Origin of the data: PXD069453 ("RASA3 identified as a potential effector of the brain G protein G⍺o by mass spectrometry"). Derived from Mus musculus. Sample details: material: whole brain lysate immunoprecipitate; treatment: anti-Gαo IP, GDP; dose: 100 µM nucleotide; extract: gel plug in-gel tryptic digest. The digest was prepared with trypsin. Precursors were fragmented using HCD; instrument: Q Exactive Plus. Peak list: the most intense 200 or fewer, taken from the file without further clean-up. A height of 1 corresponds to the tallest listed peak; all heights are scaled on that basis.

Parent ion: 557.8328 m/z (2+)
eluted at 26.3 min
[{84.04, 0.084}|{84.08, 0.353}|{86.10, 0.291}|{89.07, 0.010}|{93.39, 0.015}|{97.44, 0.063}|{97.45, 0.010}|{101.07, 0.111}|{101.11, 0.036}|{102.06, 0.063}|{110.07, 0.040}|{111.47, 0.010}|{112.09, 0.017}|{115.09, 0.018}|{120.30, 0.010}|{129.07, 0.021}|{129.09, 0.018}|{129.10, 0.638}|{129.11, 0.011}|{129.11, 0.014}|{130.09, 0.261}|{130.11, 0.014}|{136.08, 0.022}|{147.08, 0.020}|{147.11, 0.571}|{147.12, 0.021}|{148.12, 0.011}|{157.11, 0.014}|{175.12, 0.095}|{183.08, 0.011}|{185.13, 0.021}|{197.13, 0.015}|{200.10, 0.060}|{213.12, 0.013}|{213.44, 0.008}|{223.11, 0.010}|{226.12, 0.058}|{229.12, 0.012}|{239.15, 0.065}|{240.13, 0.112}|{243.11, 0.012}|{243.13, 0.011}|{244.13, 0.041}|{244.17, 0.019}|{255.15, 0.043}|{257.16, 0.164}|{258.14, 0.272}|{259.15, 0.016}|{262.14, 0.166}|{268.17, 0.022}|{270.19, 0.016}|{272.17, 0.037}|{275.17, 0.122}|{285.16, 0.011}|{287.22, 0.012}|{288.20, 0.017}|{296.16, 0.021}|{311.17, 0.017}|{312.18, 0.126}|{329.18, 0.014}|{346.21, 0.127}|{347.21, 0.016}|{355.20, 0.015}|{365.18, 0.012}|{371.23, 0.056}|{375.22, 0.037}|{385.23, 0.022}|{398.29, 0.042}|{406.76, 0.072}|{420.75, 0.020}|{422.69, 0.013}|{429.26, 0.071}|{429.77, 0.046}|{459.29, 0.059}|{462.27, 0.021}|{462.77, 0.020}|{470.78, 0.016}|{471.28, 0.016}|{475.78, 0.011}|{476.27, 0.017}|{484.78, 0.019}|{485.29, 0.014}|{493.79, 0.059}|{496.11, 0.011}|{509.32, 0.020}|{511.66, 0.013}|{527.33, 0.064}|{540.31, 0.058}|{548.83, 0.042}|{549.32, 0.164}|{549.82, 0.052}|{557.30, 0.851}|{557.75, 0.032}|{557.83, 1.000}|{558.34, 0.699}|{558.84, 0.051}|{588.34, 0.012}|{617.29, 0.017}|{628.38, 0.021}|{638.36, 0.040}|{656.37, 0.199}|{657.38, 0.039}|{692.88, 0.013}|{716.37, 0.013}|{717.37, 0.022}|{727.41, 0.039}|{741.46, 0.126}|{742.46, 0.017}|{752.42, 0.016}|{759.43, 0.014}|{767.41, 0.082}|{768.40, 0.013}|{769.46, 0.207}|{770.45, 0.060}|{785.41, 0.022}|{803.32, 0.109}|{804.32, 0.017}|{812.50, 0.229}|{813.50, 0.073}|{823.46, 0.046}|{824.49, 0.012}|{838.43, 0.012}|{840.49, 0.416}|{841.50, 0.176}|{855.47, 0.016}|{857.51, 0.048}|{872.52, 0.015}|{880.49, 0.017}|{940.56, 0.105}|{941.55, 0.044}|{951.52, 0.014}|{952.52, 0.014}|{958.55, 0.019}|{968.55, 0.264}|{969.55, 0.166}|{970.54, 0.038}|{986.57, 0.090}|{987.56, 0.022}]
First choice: RLKEELAQK (secure)
PTMs: none | Elemental formula: C48H87N15O15 | Theoretical neutral mass: 1113.6506 Da | Error: +0.4 ppm | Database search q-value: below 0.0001 | Organism: Mus musculus
What each peak is:
557.83 → parent²⁺
129.10 → y1-H2O
147.11 → y1
840.49 → b7
84.08 → Imm-K-NH3
86.10 → Imm-L/I
258.14 → y2-NH3
968.55 → b8
130.09 → y1-NH3
812.50 → a7
769.46 → b6
656.37 → b5
841.50 → b7 isotope
969.55 → b8 isotope
549.32 → parent-NH3²⁺
257.16 → y2-H2O
346.21 → y3
741.46 → a6
275.17 → y2
101.07 → Imm-Q
940.56 → a8
84.04 → Imm-E-H2O
813.50 → a7 isotope
527.33 → b4
102.06 → Imm-E
770.45 → b6 isotope
200.10 → internal AQ
459.29 → y4
549.82 → parent-NH3²⁺ isotope
823.46 → b7-NH3
398.29 → b3
548.83 → parent-H2O²⁺
638.36 → b5-H2O
657.38 → b5 isotope
970.54 → b8 2nd isotope
101.11 → Imm-K
717.37 → y6
385.23 → b6²⁺
628.38 → a5
185.13 → internal LA
420.75 → b7²⁺
509.32 → b4-H2O
484.78 → b8²⁺
958.55 → y8
112.09 → Imm-R-NH3
476.27 → b8-NH3²⁺
742.46 → a6 isotope
347.21 → y3 isotope
270.19 → b2
259.15 → y2-NH3 isotope
752.42 → b6-NH3
470.78 → y8-H2O²⁺
329.18 → y3-NH3
485.29 → b8²⁺ isotope
952.52 → b8-NH3 isotope
129.11 → a1
951.52 → b8-NH3
588.34 → y5
475.78 → b8-H2O²⁺
148.12 → y1 isotope
243.13 → internal EL